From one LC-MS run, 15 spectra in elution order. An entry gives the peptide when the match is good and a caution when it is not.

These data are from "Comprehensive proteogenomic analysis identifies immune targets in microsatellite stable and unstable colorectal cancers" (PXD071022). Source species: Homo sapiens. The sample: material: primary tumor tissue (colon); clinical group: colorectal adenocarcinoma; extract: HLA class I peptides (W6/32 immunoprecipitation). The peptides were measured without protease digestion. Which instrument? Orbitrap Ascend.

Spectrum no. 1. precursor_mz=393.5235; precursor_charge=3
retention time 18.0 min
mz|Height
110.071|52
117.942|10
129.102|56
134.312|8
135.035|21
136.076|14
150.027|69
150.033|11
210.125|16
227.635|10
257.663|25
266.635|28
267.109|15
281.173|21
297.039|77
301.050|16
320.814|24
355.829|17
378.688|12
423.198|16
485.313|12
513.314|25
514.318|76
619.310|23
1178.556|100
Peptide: HEVGHERDSL 90%
Elemental formula: C48H75N17O18; Explained intensity: 29%; Bonds covered: 3 of 9
Labelled peaks: 110.07 is H immonium, 267.11 is b2+, 378.69 is y6++, 423.20 is b4+, 619.31 is y5+, 1178.56 is precursor+

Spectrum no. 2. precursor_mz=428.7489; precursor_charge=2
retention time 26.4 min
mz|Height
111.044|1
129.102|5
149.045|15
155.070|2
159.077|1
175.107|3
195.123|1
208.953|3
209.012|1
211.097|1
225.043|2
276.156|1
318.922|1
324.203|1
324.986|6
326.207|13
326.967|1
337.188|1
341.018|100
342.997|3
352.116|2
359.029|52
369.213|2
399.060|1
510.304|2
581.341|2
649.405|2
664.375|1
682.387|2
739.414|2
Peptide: KQGPVATGV 90%
Elemental formula: C37H65N11O12; Explained intensity: 5%; Bonds covered: 4 of 8
Labelled peaks: 175.11 is y2+, 276.16 is y3+, 510.30 is b5+, 581.34 is b6+, 664.38 is b7-H2O+, 682.39 is b7+, 739.41 is b8+

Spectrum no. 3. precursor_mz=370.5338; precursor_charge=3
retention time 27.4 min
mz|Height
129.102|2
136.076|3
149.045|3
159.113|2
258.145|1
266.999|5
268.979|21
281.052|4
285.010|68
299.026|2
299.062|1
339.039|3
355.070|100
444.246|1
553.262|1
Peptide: SVKEIYNEK 90%
Elemental formula: C49H80N12O17; Explained intensity: 5%; Bonds covered: 2 of 8
Labelled peaks: 129.10 is y1-H2O+, 136.08 is Y immonium, 159.11 is a2+, 258.15 is y2-H2O+, 444.25 is b4+, 553.26 is y4+

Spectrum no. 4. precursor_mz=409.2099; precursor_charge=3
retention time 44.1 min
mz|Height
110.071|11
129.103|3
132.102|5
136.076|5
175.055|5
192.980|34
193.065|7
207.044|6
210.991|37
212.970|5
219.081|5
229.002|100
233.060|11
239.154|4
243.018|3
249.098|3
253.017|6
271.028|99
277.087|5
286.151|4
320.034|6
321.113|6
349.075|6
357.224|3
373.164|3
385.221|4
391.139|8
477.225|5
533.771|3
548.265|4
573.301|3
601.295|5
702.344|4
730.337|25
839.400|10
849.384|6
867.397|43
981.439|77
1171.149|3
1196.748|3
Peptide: REVSEEHNLL 99%
Elemental formula: C51H84N16O19; Explained intensity: 34%; Bonds covered: 7 of 9
Labelled peaks: 110.07 is H immonium, 132.10 is y1+, 286.15 is b2+, 357.22 is a3+, 385.22 is b3+, 573.30 is a5+, 601.30 is b5+, 702.34 is a6+, 730.34 is b6+, 839.40 is a7+, 849.38 is b7-H2O+, 867.40 is b7+, 981.44 is b8+

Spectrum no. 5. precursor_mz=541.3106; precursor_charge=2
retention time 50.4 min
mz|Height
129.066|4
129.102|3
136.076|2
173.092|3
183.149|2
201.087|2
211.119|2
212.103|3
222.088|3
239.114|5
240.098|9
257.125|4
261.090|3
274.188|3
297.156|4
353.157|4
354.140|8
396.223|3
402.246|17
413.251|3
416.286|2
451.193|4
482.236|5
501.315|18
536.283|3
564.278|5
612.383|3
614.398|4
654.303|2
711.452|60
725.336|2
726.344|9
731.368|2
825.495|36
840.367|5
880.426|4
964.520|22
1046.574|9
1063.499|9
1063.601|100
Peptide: QQNPLVQRV 99%
Elemental formula: C46H80N16O14; Explained intensity: 47%; Bonds covered: 6 of 8
Labelled peaks: 212.10 is NP internal, 239.11 is b2-H2O+, 240.10 is b2-NH3+, 257.13 is b2+, 274.19 is y2+, 353.16 is b3-H2O+, 354.14 is b3-NH3+, 402.25 is y3+, 413.25 is y7++, 451.19 is b4-NH3+, 501.32 is y4+, 564.28 is b5-NH3+, 614.40 is y5+, 711.45 is y6+, 825.50 is y7+

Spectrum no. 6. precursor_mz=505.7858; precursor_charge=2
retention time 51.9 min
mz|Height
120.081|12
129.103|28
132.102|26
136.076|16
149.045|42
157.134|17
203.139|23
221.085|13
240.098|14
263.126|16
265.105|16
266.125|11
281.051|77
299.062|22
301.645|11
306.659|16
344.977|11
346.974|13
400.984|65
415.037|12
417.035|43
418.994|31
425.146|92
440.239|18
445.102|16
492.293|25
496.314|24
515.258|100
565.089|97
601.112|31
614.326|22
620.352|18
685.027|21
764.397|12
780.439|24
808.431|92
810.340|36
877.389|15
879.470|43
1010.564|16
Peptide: EAASRVPPAL 90%
Elemental formula: C44H75N13O14; Explained intensity: 31%; Bonds covered: 4 of 9
Labelled peaks: 132.10 is y1+, 203.14 is y2+, 440.24 is b9++, 496.31 is y5+, 515.26 is b5+, 614.33 is b6+, 780.44 is a8+, 808.43 is b8+, 879.47 is b9+, 1010.56 is precursor+

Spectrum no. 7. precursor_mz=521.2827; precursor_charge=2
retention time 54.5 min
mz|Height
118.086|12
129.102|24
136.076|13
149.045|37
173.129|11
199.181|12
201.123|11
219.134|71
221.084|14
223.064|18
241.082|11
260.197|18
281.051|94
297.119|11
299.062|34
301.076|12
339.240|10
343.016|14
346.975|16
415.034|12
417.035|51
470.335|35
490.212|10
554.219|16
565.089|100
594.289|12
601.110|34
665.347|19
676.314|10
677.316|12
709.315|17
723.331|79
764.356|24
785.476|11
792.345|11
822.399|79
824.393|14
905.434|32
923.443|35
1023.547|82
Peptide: QEEGQPLKL 90%
Elemental formula: C45H76N12O16; Explained intensity: 9%; Bonds covered: 2 of 8
Labelled peaks: 241.08 is b2-NH3+, 260.20 is y2+, 470.34 is y4+, 554.22 is b5-H2O+, 764.36 is b7-H2O+
Likely also present: ILHDDEVTV/2 at m/z 520.77, with 118.09 is y1+, 219.13 is y2+, 594.29 is b5+, 723.33 is b6+, 822.40 is b7+, 923.44 is b8+

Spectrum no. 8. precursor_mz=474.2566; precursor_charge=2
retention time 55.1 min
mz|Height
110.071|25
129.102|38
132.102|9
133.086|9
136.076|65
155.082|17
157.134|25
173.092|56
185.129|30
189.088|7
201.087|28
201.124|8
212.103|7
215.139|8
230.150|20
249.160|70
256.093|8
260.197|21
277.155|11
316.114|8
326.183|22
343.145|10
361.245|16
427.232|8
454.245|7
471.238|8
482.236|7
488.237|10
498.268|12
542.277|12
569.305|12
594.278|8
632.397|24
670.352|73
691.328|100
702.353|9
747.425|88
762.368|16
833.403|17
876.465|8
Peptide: AEDSALTKL 99%
Elemental formula: C40H70N10O16; Explained intensity: 28%; Bonds covered: 6 of 8
Labelled peaks: 132.10 is y1+, 173.09 is a2+, 201.09 is b2+, 260.20 is y2+, 316.11 is b3+, 361.25 is y3+, 632.40 is y6+, 747.43 is y7+, 876.47 is y8+

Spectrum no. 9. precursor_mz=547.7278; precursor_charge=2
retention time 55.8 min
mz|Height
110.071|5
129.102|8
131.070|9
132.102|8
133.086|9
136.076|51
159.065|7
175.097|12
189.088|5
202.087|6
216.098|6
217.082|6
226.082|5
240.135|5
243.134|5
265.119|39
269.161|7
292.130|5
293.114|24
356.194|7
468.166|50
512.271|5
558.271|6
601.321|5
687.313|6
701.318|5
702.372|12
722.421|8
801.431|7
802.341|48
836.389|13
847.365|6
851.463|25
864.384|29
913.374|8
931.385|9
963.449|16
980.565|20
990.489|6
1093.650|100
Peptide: YEDEMASHL 99%
Elemental formula: C46H67N11O18S; Explained intensity: 35%; Bonds covered: 7 of 8
Labelled peaks: 110.07 is H immonium, 132.10 is y1+, 136.08 is Y immonium, 265.12 is a2+, 269.16 is y2+, 293.11 is b2+, 356.19 is y3+, 558.27 is y5+, 687.31 is y6+, 802.34 is y7+, 913.37 is y8-H2O+, 931.39 is y8+

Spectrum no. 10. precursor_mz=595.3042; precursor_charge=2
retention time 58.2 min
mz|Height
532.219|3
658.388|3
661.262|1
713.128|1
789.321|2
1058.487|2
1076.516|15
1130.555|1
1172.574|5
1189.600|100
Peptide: REMDTARTPL 60%
Labelled peaks: 532.22 is b4+, 658.39 is y6+, 1058.49 is b9+, 1189.60 is precursor+

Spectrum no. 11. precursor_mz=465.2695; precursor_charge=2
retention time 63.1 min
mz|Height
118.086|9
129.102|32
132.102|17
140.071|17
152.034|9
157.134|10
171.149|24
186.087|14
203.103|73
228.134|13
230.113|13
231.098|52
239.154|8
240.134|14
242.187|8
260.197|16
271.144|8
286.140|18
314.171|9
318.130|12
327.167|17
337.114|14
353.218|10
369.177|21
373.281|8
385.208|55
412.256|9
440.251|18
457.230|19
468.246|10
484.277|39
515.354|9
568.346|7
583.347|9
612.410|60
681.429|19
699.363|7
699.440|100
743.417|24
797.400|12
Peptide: TESPAALKL 99%
Elemental formula: C41H72N10O14; Explained intensity: 49%; Bonds covered: 6 of 8
Labelled peaks: 132.10 is y1+, 203.10 is a2+, 231.10 is b2+, 240.13 is PAA internal, 242.19 is y2-H2O+, 260.20 is y2+, 318.13 is b3+, 327.17 is SPAA internal, 353.22 is PAAL internal, 373.28 is y3+, 515.35 is y5+, 612.41 is y6+, 681.43 is y7-H2O+, 699.44 is y7+

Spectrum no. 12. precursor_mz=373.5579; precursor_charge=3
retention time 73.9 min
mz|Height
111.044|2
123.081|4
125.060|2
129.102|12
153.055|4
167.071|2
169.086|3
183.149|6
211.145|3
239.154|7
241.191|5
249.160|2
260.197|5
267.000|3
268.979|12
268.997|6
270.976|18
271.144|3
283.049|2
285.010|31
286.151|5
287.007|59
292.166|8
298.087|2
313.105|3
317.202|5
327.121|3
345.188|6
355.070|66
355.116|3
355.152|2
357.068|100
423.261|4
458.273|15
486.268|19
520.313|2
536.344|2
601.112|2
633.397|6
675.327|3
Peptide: RESLPIYKL 90%
Elemental formula: C52H87N13O14; Explained intensity: 17%; Bonds covered: 5 of 8
Labelled peaks: 260.20 is y2+, 286.15 is b2+, 292.17 is b5++, 317.20 is y5++, 345.19 is a3+, 423.26 is y3+, 458.27 is a4+, 486.27 is b4+, 536.34 is y4+, 633.40 is y5+

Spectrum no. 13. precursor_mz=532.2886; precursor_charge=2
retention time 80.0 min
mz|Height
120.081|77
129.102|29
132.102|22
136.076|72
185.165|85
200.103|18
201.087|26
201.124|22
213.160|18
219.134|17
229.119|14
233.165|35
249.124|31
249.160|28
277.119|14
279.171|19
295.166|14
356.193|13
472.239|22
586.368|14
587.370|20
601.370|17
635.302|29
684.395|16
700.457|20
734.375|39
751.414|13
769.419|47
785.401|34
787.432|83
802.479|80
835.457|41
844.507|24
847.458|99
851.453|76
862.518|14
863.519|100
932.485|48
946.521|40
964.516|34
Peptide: VEKIGEEFL 98%
Elemental formula: C49H78N10O16; Explained intensity: 19%; Bonds covered: 3 of 8
Labelled peaks: 120.08 is F immonium, 132.10 is y1+, 201.12 is a2+, 229.12 is b2+, 279.17 is y2+, 785.40 is b7+, 835.46 is y7+, 932.49 is b8+

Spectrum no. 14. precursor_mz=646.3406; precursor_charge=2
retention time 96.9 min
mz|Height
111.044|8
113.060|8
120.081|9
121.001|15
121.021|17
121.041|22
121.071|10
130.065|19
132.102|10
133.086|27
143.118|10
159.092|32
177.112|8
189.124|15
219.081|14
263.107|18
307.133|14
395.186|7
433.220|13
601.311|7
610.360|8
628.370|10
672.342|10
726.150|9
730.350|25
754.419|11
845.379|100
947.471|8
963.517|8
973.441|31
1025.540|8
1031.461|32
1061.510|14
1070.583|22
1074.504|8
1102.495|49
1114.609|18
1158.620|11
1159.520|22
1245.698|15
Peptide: KEMPSVFQNVL 90%
Elemental formula: C58H94N14O17S; Explained intensity: 7%; Bonds covered: 4 of 10
Labelled peaks: 120.08 is F immonium, 132.10 is y1+, 672.34 is b6+, 947.47 is b8+, 1061.51 is b9+

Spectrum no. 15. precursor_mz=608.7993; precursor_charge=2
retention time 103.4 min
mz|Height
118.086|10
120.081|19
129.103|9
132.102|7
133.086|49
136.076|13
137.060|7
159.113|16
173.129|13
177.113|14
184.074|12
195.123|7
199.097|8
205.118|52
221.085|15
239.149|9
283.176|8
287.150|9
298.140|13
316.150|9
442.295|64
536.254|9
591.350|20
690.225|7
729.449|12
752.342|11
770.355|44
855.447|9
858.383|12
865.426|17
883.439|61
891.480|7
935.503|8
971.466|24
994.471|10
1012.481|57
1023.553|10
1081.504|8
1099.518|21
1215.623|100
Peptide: KMFESFIESV 99%
Elemental formula: C56H85N11O17S; Explained intensity: 42%; Bonds covered: 5 of 9
Labelled peaks: 118.09 is y1+, 120.08 is F immonium, 205.12 is y2+, 316.15 is y3-H2O+, 536.25 is b4+, 752.34 is b6-H2O+, 770.36 is b6+, 855.45 is a7+, 865.43 is b7-H2O+, 883.44 is b7+, 994.47 is b8-H2O+, 1012.48 is b8+, 1081.50 is b9-H2O+, 1099.52 is b9+